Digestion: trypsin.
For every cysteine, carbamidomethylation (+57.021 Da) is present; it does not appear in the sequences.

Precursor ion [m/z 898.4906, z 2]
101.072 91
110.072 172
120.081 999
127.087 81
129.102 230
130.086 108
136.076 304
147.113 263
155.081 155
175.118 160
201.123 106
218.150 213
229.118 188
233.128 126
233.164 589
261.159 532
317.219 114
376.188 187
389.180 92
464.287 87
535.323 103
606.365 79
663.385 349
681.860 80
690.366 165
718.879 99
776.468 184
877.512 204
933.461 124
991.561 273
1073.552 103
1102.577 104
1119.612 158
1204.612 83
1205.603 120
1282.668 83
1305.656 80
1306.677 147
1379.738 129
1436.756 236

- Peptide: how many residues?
  Peptide length = 17 residues.

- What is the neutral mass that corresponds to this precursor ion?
  With 1.00728 as the proton mass, (m/z − 1.00728) × 2 = 1794.967 Da.

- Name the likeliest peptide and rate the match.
  FLVGPYQNTIGAAFVAK [99%]

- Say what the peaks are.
  * 101.072 = imm Q
* 120.081 = imm F
* 127.087 = int(GP-28)
* 129.102 = y1-18
* 130.086 = y1-17
* 136.076 = imm Y
* 147.113 = y1
* 155.081 = int(GP)
* 201.123 = y2-17
* 218.150 = y2
* 233.164 = a2
* 261.159 = b2
* 317.219 = y3
* 389.180 = int(PYQ)
* 464.287 = y4
* 535.323 = y5
* 606.365 = y6
* 663.385 = y7
* 681.860 = y13-17^2
* 690.366 = y13^2
* 718.879 = y14^2
* 776.468 = y8
* 877.512 = y9
* 991.561 = y10
* 1102.577 = y11-17
* 1119.612 = y11
* 1282.668 = y12
* 1379.738 = y13
* 1436.756 = y14

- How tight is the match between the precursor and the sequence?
  Theoretical m/z = 898.4907, thus error = -0.1 ppm.